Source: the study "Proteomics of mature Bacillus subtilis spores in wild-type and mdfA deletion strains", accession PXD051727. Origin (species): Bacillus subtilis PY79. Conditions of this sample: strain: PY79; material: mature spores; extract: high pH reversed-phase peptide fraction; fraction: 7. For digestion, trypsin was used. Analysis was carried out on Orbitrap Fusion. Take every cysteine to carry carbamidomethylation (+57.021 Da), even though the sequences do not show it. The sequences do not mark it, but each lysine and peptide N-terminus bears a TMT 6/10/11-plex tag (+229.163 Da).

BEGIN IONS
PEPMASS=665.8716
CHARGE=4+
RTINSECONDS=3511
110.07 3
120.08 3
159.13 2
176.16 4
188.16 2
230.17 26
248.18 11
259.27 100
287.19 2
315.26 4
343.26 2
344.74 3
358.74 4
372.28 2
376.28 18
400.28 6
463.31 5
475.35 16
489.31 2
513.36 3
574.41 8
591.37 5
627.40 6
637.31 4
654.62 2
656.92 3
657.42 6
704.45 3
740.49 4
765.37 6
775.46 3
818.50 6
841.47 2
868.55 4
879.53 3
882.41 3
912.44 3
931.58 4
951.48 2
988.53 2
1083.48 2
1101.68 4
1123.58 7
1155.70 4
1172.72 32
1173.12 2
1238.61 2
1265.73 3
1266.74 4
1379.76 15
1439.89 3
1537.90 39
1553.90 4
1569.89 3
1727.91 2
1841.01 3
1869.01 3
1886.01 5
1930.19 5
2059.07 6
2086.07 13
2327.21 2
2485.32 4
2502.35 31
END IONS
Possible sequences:
1) KEYWKDGNCW[Dioxidation]VVK, 0.90
Molecular formula: C111[13C]16H194N24[15N]4O31S
Monoisotopic mass: 2659.4604 Da
Matched intensity: 27%
Observed mass: 2659.457 Da
Residues the ladder does not order: K1-E2, W4-K5, G7-C9
Assignments:
230.17 intact tag
358.74 b2^2
376.28 y1
475.35 y2
574.41 y3
775.46 y4-NH3
879.53 b3
1123.58 y7
1238.61 y8
1537.90 b6
1841.01 a9
1869.01 b9